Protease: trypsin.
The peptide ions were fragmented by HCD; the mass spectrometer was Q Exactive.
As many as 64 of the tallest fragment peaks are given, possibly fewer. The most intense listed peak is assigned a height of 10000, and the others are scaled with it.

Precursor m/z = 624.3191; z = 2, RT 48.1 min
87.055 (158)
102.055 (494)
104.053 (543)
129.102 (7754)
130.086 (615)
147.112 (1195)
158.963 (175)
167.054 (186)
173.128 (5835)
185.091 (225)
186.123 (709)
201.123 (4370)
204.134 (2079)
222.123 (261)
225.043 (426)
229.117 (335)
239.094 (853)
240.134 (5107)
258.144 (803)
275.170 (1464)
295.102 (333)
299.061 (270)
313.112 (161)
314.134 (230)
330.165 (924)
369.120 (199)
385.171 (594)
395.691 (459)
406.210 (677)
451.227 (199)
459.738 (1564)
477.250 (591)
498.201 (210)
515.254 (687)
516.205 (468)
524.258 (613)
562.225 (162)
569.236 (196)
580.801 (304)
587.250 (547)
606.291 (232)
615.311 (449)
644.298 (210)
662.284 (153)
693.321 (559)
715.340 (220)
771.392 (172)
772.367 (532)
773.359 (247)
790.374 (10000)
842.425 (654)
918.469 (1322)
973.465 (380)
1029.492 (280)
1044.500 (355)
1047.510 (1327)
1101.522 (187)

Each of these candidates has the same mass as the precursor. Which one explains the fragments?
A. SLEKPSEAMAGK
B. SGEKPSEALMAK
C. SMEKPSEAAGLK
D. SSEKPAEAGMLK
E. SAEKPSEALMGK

Answer: A
How many b and y ions match? 21 for A, 4 for B, 3 for C, 3 for D and 5 for E.

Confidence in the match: firm
Fragment matches: 102.055 -> imm. E; 104.053 -> imm. M; 129.102 -> y(1)-H2O+; 130.086 -> y(1)-NH3+; 147.112 -> y(1)+; 173.128 -> a(2)+; 185.091 -> int PS; 186.123 -> y(2)-H2O+; 201.123 -> b(2)+; 204.134 -> y(2)+; 258.144 -> y(3)-NH3+; 275.170 -> y(3)+; 314.134 -> int PSE; 330.165 -> b(3)+; 385.171 -> int PSEA; 395.691 -> y(8)++; 406.210 -> y(4)+; 451.227 -> y(9)-NH3++; 459.738 -> y(9)++; 477.250 -> y(5)+; 515.254 -> y(10)-H2O++; 524.258 -> y(10)++; 580.801 -> y(11)++; 587.250 -> int PSEAMA; 606.291 -> y(6)+; 615.311 -> precursor-H2O++; 693.321 -> y(7)+; 771.392 -> b(7)+; 772.367 -> y(8)-H2O+; 790.374 -> y(8)+; 842.425 -> b(8)+; 918.469 -> y(9)+; 973.465 -> b(9)+; 1029.492 -> y(10)-H2O+; 1044.500 -> b(10)+; 1047.510 -> y(10)+; 1101.522 -> b(11)+